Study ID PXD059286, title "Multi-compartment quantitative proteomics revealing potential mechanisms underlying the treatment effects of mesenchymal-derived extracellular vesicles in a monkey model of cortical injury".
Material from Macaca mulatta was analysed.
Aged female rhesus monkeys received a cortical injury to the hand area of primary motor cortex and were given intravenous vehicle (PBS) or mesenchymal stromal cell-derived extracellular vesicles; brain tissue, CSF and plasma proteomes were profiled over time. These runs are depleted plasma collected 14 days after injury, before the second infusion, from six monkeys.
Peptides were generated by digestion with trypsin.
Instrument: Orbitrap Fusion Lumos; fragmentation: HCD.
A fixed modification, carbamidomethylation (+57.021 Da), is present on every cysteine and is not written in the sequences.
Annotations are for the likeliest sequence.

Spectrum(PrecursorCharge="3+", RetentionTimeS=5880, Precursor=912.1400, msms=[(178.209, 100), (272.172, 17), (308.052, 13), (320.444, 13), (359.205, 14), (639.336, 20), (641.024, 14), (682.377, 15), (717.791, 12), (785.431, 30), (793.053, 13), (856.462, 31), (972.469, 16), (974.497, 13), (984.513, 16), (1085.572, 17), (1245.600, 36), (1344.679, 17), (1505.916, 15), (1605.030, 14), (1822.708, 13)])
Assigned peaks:
272.172 y2 +PR
359.205 y3 +S
785.431 y8
856.462 y9 +A
984.513 y10 +Q
1085.572 y11 +T
1245.600 y12 +C
1344.679 y13 +V
639.336 b12++
Interpretation: TAGFVKPFTEAQLVCTQAGGQLASPR
P(correct): 90%
Calculated mass: 2733.3908 Da | Error: +2.7 ppm | Matched intensity: 44% | Backbone bonds with an ion: 9 of 25 | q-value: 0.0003 | Source protein: Pulmonary surfactant-associated protein D (SFTPD, Q1PBC5) | Position in protein: 267-292 | Protein's organism: Macaca mulatta